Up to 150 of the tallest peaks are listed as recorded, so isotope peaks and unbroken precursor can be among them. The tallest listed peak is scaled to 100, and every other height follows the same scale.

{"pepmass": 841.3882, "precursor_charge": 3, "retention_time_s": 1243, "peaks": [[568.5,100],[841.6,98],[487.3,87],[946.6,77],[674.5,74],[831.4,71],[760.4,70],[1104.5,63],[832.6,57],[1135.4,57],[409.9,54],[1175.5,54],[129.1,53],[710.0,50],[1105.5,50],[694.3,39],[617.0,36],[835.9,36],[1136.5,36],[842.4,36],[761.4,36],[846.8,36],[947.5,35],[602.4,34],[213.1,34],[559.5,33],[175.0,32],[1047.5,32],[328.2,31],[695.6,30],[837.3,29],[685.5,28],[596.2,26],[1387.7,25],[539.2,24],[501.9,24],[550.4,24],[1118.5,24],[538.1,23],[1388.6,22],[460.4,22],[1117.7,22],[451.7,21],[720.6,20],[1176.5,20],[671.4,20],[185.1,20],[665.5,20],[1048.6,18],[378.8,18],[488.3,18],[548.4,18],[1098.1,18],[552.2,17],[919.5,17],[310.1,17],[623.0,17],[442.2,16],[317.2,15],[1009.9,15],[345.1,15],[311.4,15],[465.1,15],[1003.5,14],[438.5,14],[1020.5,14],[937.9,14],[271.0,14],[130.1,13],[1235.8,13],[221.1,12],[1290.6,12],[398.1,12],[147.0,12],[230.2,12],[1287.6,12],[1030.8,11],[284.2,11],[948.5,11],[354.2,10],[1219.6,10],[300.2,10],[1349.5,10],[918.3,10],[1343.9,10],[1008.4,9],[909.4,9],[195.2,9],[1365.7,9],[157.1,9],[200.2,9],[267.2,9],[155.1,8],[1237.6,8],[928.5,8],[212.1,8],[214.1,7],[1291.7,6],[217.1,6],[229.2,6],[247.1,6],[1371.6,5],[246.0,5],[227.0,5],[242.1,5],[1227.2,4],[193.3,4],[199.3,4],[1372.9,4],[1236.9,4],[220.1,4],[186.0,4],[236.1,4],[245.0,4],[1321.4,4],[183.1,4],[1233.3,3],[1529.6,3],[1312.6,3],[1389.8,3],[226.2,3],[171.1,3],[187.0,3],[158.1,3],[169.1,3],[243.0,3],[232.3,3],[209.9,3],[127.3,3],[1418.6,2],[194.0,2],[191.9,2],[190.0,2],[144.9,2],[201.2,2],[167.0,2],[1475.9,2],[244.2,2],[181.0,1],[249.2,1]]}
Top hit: KAQHTDHTTDPDAGTDAGTDAVAAR
Confidence in the match: confident, 99%
Mods: none | Chemical formula: C101H160N34O42 | Theoretical neutral mass: 2521.1429 Da | Share of listed intensity explained: 56% | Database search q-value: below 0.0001 | Source protein: Adenylate cyclase, putative (MSMEG_4302, A0R091) | Protein's organism: Mycolicibacterium smegmatis | Stretches of unproven order: K1-A2, H4-H7, T9-D10, G18-T19, A21-V22
Peak identities:
157.1	y1-H2O
175.0	y1
183.1	b2-NH3
200.2	b2
246.0	y2
300.2	a3 or y3-NH3
310.1	b3-H2O
317.2	y3
328.2	b3
409.9	b7^2
460.4	b8^2
487.3	y5
488.3	y5+i
568.5	b10^2
602.4	y6
617.0	b11^2
665.5	b12-H2O^2
674.5	b12^2
694.3	y15^2
710.0	b13^2
760.4	y8
761.4	y8+i
831.4	y9
837.3	b16-H2O^2
846.8	b16^2
919.5	b8
928.5	y10-H2O
946.6	y10
947.5	y10+i
1003.5	b9-NH3
1020.5	b9 or y21-H2O^2
1047.5	y11
1048.6	y11+i
1098.1	y22^2
1104.5	y12
1105.5	y12+i
1118.5	b10-NH3
1135.4	b10
1136.5	b10+i
1175.5	y13
1176.5	y13+i
1290.6	y14
1291.7	y14+i
1387.7	y15
1388.6	y15+i
1418.6	b13

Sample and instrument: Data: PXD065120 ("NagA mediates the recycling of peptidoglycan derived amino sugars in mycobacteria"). Sample: Mycolicibacterium smegmatis. Sample conditions: material: whole cells; medium: Middlebrook 7H9; time: mid-exponential phase (OD600 0.8); genotype: wild type. Protease: trypsin. The peptides were measured on Orbitrap Fusion. Low-resolution MS/MS; allow 0.5 m/z on fragment masses.